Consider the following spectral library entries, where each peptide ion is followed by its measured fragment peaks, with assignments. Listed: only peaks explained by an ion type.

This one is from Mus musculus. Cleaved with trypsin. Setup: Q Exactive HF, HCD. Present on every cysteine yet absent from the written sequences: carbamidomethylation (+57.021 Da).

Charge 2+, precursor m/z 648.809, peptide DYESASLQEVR
136.075: 23 = imm Y
173.128: 4 = int(SL-CO)
175.118: 19 = y1
199.071: 4 = int(ES-H2O)
201.124: 5 = int(SL)
217.082: 5 = int(ES)
251.102: 100 = a2
274.186: 12 = y2
279.097: 32 = b2
293.113: 4 = int(YE)
403.230: 9 = y3
408.139: 8 = b3
477.161: 4 = b4-H2O
531.289: 12 = y4
644.372: 9 = y5
731.403: 30 = y6
802.440: 18 = y7
889.472: 40 = y8
1018.514: 20 = y9
Assignment confidence: 0.99

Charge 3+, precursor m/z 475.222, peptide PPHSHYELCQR
136.075: 100 = imm Y
175.118: 43 = y1
225.098: 42 = int(HS)
235.118: 72 = int(PH)
278.633: 10 = b5^2
303.176: 10 = y2
424.686: 13 = b7^2
442.871: 15 = y10^3
463.207: 36 = y3
503.230: 12 = y7^2
546.748: 12 = y8^2
556.261: 23 = b5
576.291: 54 = y4
606.269: 16 = y9-H2O^2
615.277: 26 = y9^2
663.803: 25 = y10^2
705.333: 42 = y5
868.398: 33 = y6
1005.457: 18 = y7
1092.487: 30 = y8
Assignment confidence: 0.99

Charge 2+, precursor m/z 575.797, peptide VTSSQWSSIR
158.092: 13 = y1-NH3
173.128: 88 = a2
175.118: 77 = y1
183.112: 35 = b2-H2O
189.087: 12 = int(TS)
201.123: 60 = b2
270.145: 17 = b3-H2O
375.230: 13 = y3
462.266: 51 = y4
648.346: 75 = y5
776.402: 26 = y6
863.434: 32 = y7
950.468: 100 = y8
1051.515: 29 = y9
Assignment confidence: 0.99

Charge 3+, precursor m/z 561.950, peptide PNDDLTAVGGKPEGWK
129.102: 95 = y1-H2O
130.086: 24 = y1-NH3
147.112: 40 = y1
159.091: 12 = imm W
186.122: 19 = int(GK)
212.102: 34 = b2
230.076: 20 = int(ND)
243.144: 12 = int(GGK)
284.122: 13 = int(PEG)
327.128: 30 = b3
345.103: 21 = int(NDD)
390.212: 25 = y3
425.131: 12 = b4-NH3
429.727: 17 = y8^2
442.155: 42 = b4
479.261: 20 = y9^2
555.243: 13 = b5
598.295: 12 = y5-H2O
616.307: 100 = y5
638.277: 24 = b6-H2O
727.321: 18 = b7
801.417: 13 = y7
858.446: 90 = y8
957.514: 34 = y9
1028.547: 14 = y10
1129.586: 13 = y11
Assignment confidence: 0.99

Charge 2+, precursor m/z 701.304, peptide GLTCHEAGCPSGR
133.043: 15 = imm C(cam)
143.118: 29 = a2
171.112: 28 = b2
175.119: 16 = y1
232.140: 9 = y2
254.149: 11 = b3-H2O
262.084: 7 = int(TC)
267.108: 13 = int(HE)
272.159: 18 = b3
298.095: 18 = int(CH)
399.141: 8 = int(TCH)
399.197: 11 = y4-NH3
414.180: 7 = b4-H2O
416.224: 59 = y4
427.138: 8 = int(CHE)
485.711: 61 = y9^2
528.182: 7 = int(TCHE)
541.254: 25 = a5
556.723: 7 = y10-H2O^2
565.726: 40 = y10^2
569.249: 19 = b5
576.254: 14 = y5
607.242: 8 = y11-H2O^2
616.250: 41 = y11^2
633.276: 61 = y6
670.296: 10 = a6
692.297: 22 = p-H2O^2
698.292: 26 = b6
704.314: 100 = y7
769.325: 10 = b7
815.345: 10 = y8-H2O
833.356: 94 = y8
970.415: 63 = y9
986.376: 12 = b9
1130.451: 22 = y10
1231.489: 10 = y11
Assignment confidence: 0.99